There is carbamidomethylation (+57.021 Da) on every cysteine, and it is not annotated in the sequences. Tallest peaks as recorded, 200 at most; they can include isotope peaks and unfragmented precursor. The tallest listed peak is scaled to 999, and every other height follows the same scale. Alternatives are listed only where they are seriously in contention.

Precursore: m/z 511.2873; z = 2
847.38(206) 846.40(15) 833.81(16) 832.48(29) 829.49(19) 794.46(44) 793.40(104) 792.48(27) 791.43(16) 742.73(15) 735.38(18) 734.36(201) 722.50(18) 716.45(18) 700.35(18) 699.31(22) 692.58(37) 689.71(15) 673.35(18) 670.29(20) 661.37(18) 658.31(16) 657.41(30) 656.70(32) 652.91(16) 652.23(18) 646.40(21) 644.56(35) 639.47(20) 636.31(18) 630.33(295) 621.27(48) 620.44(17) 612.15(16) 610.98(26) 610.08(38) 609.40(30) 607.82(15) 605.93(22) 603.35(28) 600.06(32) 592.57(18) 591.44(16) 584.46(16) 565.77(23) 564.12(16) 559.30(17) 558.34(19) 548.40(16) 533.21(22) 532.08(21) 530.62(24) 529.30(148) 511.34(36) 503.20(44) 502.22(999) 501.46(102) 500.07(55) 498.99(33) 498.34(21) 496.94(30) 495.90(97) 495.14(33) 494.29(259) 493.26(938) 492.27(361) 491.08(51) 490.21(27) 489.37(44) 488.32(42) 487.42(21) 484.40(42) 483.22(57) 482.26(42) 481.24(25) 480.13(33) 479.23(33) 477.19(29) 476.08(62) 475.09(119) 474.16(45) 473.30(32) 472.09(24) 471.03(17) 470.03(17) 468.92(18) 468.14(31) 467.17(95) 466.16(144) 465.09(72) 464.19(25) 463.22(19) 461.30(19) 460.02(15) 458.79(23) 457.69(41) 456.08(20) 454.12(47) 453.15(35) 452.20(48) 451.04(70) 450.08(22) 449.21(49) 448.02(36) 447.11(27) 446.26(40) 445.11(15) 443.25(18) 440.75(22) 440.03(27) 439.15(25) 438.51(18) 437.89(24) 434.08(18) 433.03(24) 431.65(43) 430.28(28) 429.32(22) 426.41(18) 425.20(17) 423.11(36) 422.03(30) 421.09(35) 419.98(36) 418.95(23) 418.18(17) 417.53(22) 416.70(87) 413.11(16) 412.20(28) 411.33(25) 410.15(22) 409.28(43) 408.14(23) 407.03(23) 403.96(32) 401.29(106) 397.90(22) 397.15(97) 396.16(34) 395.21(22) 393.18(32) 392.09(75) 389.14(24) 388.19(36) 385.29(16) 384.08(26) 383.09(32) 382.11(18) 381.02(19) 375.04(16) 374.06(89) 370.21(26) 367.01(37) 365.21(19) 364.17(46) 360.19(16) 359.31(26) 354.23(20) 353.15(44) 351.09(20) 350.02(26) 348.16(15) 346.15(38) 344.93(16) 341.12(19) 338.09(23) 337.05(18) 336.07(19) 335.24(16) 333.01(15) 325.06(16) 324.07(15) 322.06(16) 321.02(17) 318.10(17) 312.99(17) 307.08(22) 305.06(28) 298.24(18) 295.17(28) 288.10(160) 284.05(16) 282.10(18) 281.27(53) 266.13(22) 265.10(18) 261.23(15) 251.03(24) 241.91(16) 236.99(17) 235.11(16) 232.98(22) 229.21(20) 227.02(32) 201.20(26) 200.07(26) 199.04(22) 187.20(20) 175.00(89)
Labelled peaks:
- 175.00: y1 +R
- 288.10: y2 +L
- 401.29: y3 +L
- 529.30: y4 +Q
- 630.33: y5 +T
- 793.40: y6 +Y
- 397.15: y6(2+)
- 392.09: b3 +(fo)-LSY
- 493.26: b4 +T
- 621.27: b5 +Q
- 734.36: b6 +L
- 847.38: b7 +L
- 374.06: b3-H2O
- 475.09: b4-H2O
- 364.17: a3
- 502.22: precursor-H2O(2+)
- 375.04: b3-H2O iso1
- 494.29: b4 iso1
- 735.38: b6 iso1
- 794.46: y6 iso1
Hits:
1) (fo)-LSYTQLLR (90%)
Precursor mass error: -0.3 ppm
Taxon: Homo sapiens

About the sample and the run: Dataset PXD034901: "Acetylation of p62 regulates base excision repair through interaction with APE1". Sample organism: Homo sapiens. Recorded for this sample: material: cells; genotype: Flag-p62 K264Q (acetylation-mimic) expression; treatment: pull-down bait Flag-p62-K264Q; extract: Flag-M2 affinity purification. Proteins were subjected to digestion with trypsin. Instrument used: LTQ Orbitrap Elite. Fragmentation used: CID. Fragment masses are of low resolution, good to about 0.5 m/z.